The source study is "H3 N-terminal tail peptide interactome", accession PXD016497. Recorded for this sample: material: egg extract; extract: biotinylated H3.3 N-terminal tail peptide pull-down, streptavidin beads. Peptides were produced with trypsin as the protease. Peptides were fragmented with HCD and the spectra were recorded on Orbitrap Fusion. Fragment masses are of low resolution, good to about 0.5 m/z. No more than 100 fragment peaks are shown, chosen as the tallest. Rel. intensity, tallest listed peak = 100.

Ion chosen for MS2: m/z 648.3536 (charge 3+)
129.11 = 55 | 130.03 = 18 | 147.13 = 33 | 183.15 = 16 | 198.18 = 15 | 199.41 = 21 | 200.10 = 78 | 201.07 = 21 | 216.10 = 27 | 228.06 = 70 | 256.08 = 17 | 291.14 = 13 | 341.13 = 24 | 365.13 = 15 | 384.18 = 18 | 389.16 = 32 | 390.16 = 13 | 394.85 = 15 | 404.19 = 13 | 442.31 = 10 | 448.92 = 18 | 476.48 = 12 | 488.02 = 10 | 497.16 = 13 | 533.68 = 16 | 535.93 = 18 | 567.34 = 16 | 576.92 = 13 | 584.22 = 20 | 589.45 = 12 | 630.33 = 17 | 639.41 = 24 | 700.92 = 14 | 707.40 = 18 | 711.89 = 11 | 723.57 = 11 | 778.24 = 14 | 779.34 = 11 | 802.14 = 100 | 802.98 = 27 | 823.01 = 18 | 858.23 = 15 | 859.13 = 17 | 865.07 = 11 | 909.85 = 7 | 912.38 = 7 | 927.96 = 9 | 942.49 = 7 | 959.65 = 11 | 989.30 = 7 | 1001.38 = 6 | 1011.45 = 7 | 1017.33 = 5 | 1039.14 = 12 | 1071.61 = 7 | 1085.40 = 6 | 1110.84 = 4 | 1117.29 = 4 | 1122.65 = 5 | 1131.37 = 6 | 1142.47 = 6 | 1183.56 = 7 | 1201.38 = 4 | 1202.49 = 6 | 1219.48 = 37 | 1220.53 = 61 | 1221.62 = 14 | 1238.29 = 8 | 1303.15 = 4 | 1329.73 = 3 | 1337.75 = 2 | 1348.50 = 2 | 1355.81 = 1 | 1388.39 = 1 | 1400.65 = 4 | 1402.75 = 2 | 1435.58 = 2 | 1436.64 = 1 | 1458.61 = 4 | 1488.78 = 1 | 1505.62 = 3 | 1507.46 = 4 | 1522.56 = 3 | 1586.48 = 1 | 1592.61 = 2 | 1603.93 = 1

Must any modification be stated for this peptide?
No, nothing to report.

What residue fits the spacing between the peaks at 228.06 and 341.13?
The spacing of 113.07 matches leucine or isoleucine (L/I), whose residue mass is 113.08.

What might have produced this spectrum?
1) NILPASKPASSVASTEVSGK: 99%

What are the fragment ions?
- 129.11: y(1)-H2O
- 147.13: y(1)
- 200.10: a(2)
- 228.06: b(2)
- 291.14: y(3)
- 341.13: b(3)
- 533.68: b(11)²⁺
- 707.40: y(7)
- 778.24: y(8)
- 802.14: y(17)²⁺
- 858.23: y(18)²⁺
- 1122.65: y(12)
- 1202.49: y(13)-NH3
- 1219.48: y(13)
- 1329.73: y(14)-H2O
- 1505.62: y(16)

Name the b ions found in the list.
b2, b3 and b11.

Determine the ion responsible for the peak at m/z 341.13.
At m/z 341.13: b(3), corresponding to the first 3 residues (NIL), charge 1+.

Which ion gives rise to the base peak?
The peak at m/z 802.14 is y(17)²⁺: the last 17 residues (PASKPASSVASTEVSGK), charge 2+.